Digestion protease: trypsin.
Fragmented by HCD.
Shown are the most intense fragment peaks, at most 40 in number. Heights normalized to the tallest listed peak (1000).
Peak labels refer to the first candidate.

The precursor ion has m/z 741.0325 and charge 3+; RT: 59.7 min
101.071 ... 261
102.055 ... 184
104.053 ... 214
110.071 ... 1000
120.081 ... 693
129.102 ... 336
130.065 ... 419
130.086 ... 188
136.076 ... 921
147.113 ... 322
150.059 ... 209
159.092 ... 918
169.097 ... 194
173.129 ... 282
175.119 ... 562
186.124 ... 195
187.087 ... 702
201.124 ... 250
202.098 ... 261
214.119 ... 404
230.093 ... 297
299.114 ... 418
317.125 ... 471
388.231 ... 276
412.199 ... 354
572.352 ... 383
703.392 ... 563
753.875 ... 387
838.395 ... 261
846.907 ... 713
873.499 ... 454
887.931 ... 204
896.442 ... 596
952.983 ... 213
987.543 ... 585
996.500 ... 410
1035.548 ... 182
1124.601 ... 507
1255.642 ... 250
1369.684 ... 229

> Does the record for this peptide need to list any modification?
Yes. To be listed: carbamylation on the N-terminus.

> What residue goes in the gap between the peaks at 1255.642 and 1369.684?
A difference of 114.042 is observed; it matches asparagine (N), residue mass 114.043.

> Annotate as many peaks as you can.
[(175.119, "y1 +R"), (388.231, "y4 +AAA"), (572.352, "y6 +AI"), (703.392, "y7 +M"), (873.499, "y9 +GL"), (987.543, "y10 +N"), (1124.601, "y11 +H"), (1255.642, "y12 +M"), (1369.684, "y13 +N"), (753.875, "y14(2+) +H"), (846.907, "y16(2+) +GE"), (896.442, "y17(2+) +V"), (952.983, "y18(2+) +L"), (996.500, "y19(2+) +S"), (230.093, "b1 +[Carbamyl]-W"), (317.125, "b2 +S"), (838.395, "y16-17(2+)"), (887.931, "y17-17(2+)"), (299.114, "b2-18"), (412.199, "b3-18"), (202.098, "a1"), (173.129, "SL-28 internal"), (201.124, "SL internal"), (214.119, "AAA internal"), (102.055, "E immonium"), (104.053, "M immonium"), (110.071, "H immonium"), (159.092, "W immonium")]

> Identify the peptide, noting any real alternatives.
[Carbamyl]-WSLVGEHNMHNGLMAIAAAR
P(correct): 85%

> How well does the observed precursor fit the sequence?
The error is +3.4 ppm, given a calculated m/z of 741.0300.

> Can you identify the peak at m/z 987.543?
m/z 987.543 is identified as y10, representing the last 10 residues (NGLMAIAAAR), charge 1+.